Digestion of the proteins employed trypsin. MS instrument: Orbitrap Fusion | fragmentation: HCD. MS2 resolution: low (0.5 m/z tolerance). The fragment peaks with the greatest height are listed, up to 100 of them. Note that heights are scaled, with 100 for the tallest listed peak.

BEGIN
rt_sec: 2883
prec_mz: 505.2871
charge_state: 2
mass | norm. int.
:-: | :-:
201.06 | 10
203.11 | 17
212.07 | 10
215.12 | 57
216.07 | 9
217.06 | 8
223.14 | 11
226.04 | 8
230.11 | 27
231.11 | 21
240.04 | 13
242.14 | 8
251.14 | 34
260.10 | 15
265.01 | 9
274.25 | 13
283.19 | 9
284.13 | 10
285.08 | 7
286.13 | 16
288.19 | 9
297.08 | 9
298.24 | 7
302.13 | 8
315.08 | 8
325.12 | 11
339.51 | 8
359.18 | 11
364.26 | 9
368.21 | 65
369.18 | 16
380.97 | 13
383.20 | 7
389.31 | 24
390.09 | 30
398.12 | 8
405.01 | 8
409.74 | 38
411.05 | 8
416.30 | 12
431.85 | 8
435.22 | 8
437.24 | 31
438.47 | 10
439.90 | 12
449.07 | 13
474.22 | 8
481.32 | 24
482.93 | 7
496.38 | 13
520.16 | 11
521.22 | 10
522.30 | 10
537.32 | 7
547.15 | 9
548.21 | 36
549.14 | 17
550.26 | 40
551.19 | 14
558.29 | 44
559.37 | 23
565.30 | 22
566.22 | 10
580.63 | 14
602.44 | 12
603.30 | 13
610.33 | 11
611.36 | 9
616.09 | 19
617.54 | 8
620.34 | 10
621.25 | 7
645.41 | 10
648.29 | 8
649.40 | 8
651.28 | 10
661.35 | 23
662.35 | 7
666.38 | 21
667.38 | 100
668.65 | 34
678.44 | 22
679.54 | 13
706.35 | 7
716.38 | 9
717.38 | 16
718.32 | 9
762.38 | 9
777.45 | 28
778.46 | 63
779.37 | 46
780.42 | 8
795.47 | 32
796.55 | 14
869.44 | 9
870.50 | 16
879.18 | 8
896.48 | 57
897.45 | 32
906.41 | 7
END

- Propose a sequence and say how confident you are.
  ITQGEIHLV 99%

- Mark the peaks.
  215.12 → b2
315.08 → a3
368.21 → y3
369.18 → y3 isotope
383.20 → b4-NH3
481.32 → y4
496.38 → precursor-H2O 2+
610.33 → y5
649.40 → y6-H2O
667.38 → y6
762.38 → b7-NH3
777.45 → y7-H2O
795.47 → y7
796.55 → y7 isotope
896.48 → y8
897.45 → y8 isotope